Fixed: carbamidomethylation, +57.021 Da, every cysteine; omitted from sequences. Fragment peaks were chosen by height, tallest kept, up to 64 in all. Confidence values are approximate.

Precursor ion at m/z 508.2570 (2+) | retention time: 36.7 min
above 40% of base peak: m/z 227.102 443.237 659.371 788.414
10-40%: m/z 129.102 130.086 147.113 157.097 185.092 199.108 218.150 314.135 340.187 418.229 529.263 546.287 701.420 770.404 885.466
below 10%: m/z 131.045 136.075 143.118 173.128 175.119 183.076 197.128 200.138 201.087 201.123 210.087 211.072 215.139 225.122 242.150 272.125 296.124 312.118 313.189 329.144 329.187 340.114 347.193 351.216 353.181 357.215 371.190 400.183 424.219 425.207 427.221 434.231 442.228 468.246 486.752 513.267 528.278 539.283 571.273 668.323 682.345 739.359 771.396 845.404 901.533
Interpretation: (carb)-SPELQAEAK (prob. 90%)
Modifications: carbamylation on the N-terminus
Formula: C42H70N12O17
Share of listed intensity explained: 79%
Cleavages seen: 8 of 8
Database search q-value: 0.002
Taxon: Homo sapiens
Order taken from the database: none
Fragment ions: 443.237 -> y8++, 659.371 -> y6+, 788.414 -> y7+, 227.102 -> PE internal, 218.150 -> y2+, 199.108 -> PE-CO internal, 546.287 -> y5+, 418.229 -> y4+, 147.113 -> y1+, 129.102 -> y1-H2O+, 529.263 -> y5-NH3+, 770.404 -> y7-H2O+, 885.466 -> y8+, 130.086 -> y1-NH3+, 340.187 -> PEL internal, 434.231 -> y8-H2O++, 668.323 -> PELQAE internal, 347.193 -> y3+, 468.246 -> PELQ internal, 528.278 -> y5-H2O+, 442.228 -> ELQA internal, 242.150 -> LQ internal, 539.283 -> PELQA internal, 353.181 -> ELQ-H2O internal, 201.123 -> y2-NH3+, 200.138 -> y2-H2O+, 131.045 -> b1+, 329.144 -> a3+, 313.189 -> LQA internal, 183.076 -> AE-H2O internal, 210.087 -> b2-H2O+, 272.125 -> AEA internal, 201.087 -> AE internal, 371.190 -> ELQ internal, 400.183 -> QAEA internal

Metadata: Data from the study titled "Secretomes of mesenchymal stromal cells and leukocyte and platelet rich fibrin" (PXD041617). The sample was obtained from Homo sapiens. Recorded for this sample: material: L-PRF conditioned medium; extract: conditioned medium, 3 kDa ultrafiltration. Peptides were generated by digestion with trypsin. Measured on LTQ Orbitrap Elite (HCD).